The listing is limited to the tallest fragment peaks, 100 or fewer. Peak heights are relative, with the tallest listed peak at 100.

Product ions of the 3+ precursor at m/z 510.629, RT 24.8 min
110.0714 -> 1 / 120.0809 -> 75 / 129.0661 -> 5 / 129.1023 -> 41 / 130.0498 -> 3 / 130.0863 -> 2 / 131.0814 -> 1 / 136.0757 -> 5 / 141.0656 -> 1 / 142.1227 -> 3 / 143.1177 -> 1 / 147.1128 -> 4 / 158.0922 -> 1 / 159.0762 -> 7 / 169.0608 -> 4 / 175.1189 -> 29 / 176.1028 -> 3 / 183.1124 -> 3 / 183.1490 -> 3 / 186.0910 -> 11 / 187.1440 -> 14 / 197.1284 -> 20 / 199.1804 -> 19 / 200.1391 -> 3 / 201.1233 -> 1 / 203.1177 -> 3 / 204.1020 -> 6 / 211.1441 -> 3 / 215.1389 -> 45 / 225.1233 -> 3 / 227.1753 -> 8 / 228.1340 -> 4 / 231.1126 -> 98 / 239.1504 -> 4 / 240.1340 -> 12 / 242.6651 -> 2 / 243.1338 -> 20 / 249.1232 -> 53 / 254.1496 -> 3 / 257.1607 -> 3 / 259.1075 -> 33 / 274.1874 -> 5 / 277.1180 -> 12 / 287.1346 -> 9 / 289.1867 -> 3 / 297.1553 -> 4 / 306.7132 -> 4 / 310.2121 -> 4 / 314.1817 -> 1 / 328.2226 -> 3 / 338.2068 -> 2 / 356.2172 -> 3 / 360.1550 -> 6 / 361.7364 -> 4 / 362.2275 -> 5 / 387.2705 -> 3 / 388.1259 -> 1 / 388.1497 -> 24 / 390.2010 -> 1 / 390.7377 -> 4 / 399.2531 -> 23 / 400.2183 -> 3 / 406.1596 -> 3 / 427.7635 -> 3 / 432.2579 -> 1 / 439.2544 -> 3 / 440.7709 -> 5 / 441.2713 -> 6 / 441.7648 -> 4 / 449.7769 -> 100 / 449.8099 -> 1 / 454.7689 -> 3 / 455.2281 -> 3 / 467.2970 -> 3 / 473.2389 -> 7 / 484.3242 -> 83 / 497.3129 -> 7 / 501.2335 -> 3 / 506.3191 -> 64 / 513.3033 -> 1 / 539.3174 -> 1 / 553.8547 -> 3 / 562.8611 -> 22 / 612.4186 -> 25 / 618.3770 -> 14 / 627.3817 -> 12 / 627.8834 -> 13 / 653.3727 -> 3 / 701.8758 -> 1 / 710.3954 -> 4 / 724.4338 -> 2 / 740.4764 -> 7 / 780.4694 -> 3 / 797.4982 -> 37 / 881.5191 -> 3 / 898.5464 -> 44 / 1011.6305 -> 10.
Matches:
1) EFEIITGQKPLVR (prob. 0.99)
Modified residues: none
Intensity explained: 76%
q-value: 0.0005
Neutral mass: 1528.865 Da
Stretches of unproven order: E1-F2
Interpreted peaks:
449.78: y8(2+)
484.32: y4
120.08: immonium F
506.32: y9(2+)
249.12: a2
215.14: internal IT
898.55: y8
797.50: y7
259.11: b2-H2O
175.12: y1
612.42: y5
388.15: b3-H2O
399.25: y7(2+)
562.86: y10(2+)
197.13: internal IT-H2O
243.13: internal EI
199.18: internal II-CO
618.38: y11-H2O(2+)
187.14: internal IT-CO
627.88: y11(2+) M+1
627.38: y11(2+)
277.12: b2
1011.63: y9
287.13: internal TGQ
227.18: internal II
740.48: y6
497.31: y9-H2O(2+)
159.08: internal TG
274.19: y2
362.23: y6-NH3(2+)
440.77: y8-H2O(2+)
390.74: y7-NH3(2+)
306.71: y5(2+)
310.21: internal PLV
467.30: y4-NH3
257.16: y2-NH3
501.23: b4-H2O
400.22: internal ITGQ
211.14: internal PL
387.27: y3
225.12: internal EI-H2O
553.85: y10-H2O(2+)
881.52: y8-NH3
406.16: b3
356.22: internal EII
328.22: internal IIT
780.47: y7-NH3
183.15: internal PL-CO
242.67: y4(2+)
338.21: internal EII-H2O
390.20: internal FEI
131.08: internal TG-CO
158.09: y1-NH3
141.07: internal TG-H2O
314.18: internal GQK

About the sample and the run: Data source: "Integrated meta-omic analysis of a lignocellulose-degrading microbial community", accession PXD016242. Sample details: organism: SEM1b microbial consortium (Ruminiclostridium thermocellum, Coprothermobacter proteolyticus, Methanothermobacter thermautotrophicus and others); material: cells from culture; medium: spruce cellulose medium; time: 13 h. The protein sample was treated with trypsin for digestion. Note that the data were acquired on Q Exactive with HCD fragmentation.